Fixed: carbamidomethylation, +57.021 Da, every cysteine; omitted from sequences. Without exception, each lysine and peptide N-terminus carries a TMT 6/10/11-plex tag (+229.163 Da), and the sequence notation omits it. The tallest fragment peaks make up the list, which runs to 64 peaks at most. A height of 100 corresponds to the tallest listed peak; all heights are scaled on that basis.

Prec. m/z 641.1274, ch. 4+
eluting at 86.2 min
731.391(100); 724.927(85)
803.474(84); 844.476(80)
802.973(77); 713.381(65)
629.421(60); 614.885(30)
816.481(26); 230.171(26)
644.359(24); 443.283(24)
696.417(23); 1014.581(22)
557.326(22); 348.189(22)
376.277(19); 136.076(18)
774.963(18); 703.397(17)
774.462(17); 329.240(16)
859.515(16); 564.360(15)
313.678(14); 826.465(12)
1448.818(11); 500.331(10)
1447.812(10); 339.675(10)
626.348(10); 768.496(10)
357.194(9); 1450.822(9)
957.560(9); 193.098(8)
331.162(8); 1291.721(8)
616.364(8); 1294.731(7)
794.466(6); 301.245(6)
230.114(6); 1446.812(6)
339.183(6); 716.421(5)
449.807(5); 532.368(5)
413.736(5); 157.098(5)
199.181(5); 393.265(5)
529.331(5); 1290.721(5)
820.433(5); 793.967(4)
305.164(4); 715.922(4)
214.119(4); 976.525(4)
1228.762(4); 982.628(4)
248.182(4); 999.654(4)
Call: VNNSSLIGVGYTQTLRPGVK
How sure: 99%
PTMs: only the fixed ones
Calculated mass: 2560.4743 Da
Precursor mass error: +2.4 ppm
Share of listed intensity explained: 87%
Backbone bonds with an ion: 18 of 19
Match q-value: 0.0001
Source protein: Non-selective voltage-gated ion channel VDAC2 (Vdac2, Q60930)
Organism: Mus musculus
Measured neutral mass: 2560.480 Da
Fragment ions:
| m/z | ion |
|---|---|
| 136.076 | imm Y |
| 157.098 | internal GV |
| 214.119 | internal GVG |
| 230.114 | internal TQ |
| 230.171 | intact tag |
| 301.245 | a1 |
| 329.240 | b1 |
| 331.162 | internal TQT |
| 376.277 | y1 |
| 393.265 | y5++ |
| 443.283 | b2 |
| 449.807 | y6++ |
| 500.331 | y7++ |
| 529.331 | a3 |
| 532.368 | y3 |
| 557.326 | b3 |
| 564.360 | y8++ |
| 614.885 | y9++ |
| 616.364 | a4 |
| 626.348 | b4-H2O |
| 629.421 | y4 |
| 644.359 | b4 |
| 696.417 | y10++ |
| 703.397 | a5 |
| 713.381 | b5-H2O |
| 715.922 | y11-H2O++ |
| 716.421 | y11-H2O++ 13C |
| 724.927 | y11++ |
| 731.391 | b5 |
| 768.496 | y5-NH3 |
| 774.462 | y12++ |
| 774.963 | y12++ 13C |
| 793.967 | y13-H2O++ |
| 794.466 | y13-NH3++ |
| 802.973 | y13++ |
| 803.474 | y13++ 13C |
| 816.481 | a6 |
| 826.465 | b6-H2O |
| 844.476 | b6 |
| 859.515 | y14++ |
| 957.560 | b7 |
| 982.628 | y7-NH3 |
| 999.654 | y7 |
| 1014.581 | b8 |
| 1228.762 | y9 |

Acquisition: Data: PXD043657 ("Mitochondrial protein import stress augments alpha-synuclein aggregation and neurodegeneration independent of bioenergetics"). The sample comes from Mus musculus. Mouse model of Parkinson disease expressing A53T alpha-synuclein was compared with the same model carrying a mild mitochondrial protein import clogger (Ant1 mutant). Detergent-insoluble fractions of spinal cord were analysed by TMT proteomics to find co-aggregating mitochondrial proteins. Conditions of this sample: material: spinal cord, Triton X-100 insoluble fraction; extract: 0.5% Triton X-100 insoluble fraction. Peptides were generated by digestion with trypsin. For these measurements the instrument was Orbitrap Fusion Lumos.